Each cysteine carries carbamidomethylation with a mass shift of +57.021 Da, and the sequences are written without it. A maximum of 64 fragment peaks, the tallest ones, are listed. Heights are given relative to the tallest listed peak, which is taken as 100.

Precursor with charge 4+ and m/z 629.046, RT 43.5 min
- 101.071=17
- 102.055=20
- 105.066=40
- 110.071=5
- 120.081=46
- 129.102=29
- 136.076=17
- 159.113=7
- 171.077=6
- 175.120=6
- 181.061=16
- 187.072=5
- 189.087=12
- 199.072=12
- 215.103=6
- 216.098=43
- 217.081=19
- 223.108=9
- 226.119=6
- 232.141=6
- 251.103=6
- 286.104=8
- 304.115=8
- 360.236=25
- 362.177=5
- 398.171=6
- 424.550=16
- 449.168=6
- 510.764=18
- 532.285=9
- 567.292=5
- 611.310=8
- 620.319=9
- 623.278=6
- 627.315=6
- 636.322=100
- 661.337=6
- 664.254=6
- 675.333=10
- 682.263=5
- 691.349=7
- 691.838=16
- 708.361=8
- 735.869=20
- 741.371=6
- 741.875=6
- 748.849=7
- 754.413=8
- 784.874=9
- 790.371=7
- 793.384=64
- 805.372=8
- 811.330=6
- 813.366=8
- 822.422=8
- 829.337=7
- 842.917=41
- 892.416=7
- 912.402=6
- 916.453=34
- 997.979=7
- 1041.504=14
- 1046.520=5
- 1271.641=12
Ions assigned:
175.120	y(1) +R
232.141	y(2) +G
360.236	y(3) +K
532.285	y(5) +GN[+0.9840]
790.371	y(7) +EE
1046.520	y(9) +QK
1271.641	y(11) +PQ
636.322	y(11)++
424.550	y(11)+++
735.869	y(13)++ +AQ
793.384	y(14)++ +D
842.917	y(15)++ +V
916.453	y(16)++ +F
611.310	y(16)+++
997.979	y(17)++ +Y
1041.504	y(18)++ +S
216.098	b(2) +SQ
682.263	b(6)
829.337	b(7) +F
627.315	y(11)-H2O++
691.349	y(12)-H2O++
691.838	y(12)-NH3++
784.874	y(14)-NH3++
199.072	b(2)-NH3
286.104	b(3)-NH3
664.254	b(6)-H2O
811.330	b(7)-H2O
187.072	internal DA
189.087	internal SE-CO
215.103	internal VD
217.081	internal SE
223.108	internal SY-CO
226.119	internal QP
251.103	internal SY
304.115	internal SES
398.171	internal SYF
101.071	immonium Q
102.055	immonium E
120.081	immonium F
136.076	immonium Y
Sequence: SQSESYFVDAQPQQKEEGN[+0.9840]KGR
Match probability: 98%
PTMs: deamidation on N19
Chemical formula: C105H161N31O41
Calculated mass: 2512.1466 Da
Explained intensity: 74%
Bond coverage: 14 of 21
Residues the ladder does not order: S1-Q2, S3-E4, A10-Q11, P12-Q13, Q14-K15, G18-N19

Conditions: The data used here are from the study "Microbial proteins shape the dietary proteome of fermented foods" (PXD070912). Sample conditions: material: tempeh; extract: SDS lysate, S-Trap tryptic peptides. The proteins underwent trypsin digestion. These are HCD spectra acquired on Orbitrap Exploris 480.